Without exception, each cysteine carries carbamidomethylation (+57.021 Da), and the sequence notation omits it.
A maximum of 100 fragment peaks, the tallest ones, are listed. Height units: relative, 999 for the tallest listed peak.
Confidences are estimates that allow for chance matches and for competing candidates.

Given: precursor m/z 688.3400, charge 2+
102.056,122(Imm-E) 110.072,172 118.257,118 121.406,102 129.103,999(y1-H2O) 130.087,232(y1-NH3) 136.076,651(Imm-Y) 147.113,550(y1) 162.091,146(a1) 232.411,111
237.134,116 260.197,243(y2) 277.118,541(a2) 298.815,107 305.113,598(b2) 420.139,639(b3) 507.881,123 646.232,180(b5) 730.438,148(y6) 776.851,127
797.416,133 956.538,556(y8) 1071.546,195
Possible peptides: {"(+26.02)-YDDPEVQKDIK": "very likely"}
Mods: an acetaldehyde adduct on the N-terminus
Calculated mass: 1374.6667 Da
Mass error: -0.9 ppm
Matched intensity: 81%
Bonds covered: 5 of 10
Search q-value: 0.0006
Source protein: Stress-70 protein, mitochondrial (HSPA9, P38646)
Protein positions: 128-138
Species: Homo sapiens
Neutral mass: 1374.665 Da
Order not shown by the fragments: Y1-D2, P4-E5, V6-D9

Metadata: Material from Homo sapiens was analysed. Digested with trypsin. Data acquired on Q Exactive HF.